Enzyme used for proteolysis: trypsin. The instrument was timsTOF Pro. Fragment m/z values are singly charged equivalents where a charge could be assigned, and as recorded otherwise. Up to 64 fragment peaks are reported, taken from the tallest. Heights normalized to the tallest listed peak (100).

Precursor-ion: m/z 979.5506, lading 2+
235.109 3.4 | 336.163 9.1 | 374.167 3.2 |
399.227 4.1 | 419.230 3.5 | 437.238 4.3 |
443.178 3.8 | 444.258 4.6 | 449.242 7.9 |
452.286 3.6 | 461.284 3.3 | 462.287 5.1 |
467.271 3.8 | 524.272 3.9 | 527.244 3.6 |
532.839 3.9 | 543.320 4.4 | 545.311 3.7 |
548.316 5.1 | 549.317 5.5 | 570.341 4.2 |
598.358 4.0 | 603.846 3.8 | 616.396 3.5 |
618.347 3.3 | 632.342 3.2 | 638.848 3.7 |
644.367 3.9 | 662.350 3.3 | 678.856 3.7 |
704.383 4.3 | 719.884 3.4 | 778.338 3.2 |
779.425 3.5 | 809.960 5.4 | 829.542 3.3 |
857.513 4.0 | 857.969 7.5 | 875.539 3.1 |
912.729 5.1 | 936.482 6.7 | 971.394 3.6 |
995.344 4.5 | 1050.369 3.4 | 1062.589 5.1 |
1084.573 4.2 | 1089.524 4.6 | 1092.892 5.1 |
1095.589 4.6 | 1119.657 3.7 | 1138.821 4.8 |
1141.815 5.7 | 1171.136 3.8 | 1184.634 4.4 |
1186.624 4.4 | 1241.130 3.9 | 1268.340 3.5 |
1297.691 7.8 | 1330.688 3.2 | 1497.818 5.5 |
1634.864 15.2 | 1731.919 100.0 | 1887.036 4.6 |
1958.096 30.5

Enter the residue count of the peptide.
A total of 16 residues.

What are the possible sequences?
LIPHTVLTFMFLEQLR (very high)

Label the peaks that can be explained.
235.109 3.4 none | 336.163 9.1 internal PHT | 374.167 3.2 none |
399.227 4.1 none | 419.230 3.5 none | 437.238 4.3 none |
443.178 3.8 none | 444.258 4.6 none | 449.242 7.9 none |
452.286 3.6 none | 461.284 3.3 b4 | 462.287 5.1 none |
467.271 3.8 none | 524.272 3.9 none | 527.244 3.6 none |
532.839 3.9 none | 543.320 4.4 none | 545.311 3.7 y4 |
548.316 5.1 internal PHTVL | 549.317 5.5 none | 570.341 4.2 none |
598.358 4.0 none | 603.846 3.8 none | 616.396 3.5 none |
618.347 3.3 none | 632.342 3.2 none | 638.848 3.7 none |
644.367 3.9 none | 662.350 3.3 none | 678.856 3.7 none |
704.383 4.3 none | 719.884 3.4 none | 778.338 3.2 none |
779.425 3.5 none | 809.960 5.4 none | 829.542 3.3 none |
857.513 4.0 b8-H2O | 857.969 7.5 y14-NH3^2 | 875.539 3.1 b8 |
912.729 5.1 none | 936.482 6.7 y7 | 971.394 3.6 none |
995.344 4.5 none | 1050.369 3.4 none | 1062.589 5.1 none |
1084.573 4.2 none | 1089.524 4.6 none | 1092.892 5.1 none |
1095.589 4.6 none | 1119.657 3.7 none | 1138.821 4.8 none |
1141.815 5.7 none | 1171.136 3.8 none | 1184.634 4.4 y9 |
1186.624 4.4 none | 1241.130 3.9 none | 1268.340 3.5 none |
1297.691 7.8 y10 | 1330.688 3.2 none | 1497.818 5.5 y12 |
1634.864 15.2 y13 | 1731.919 100.0 y14 | 1887.036 4.6 none |
1958.096 30.5 prec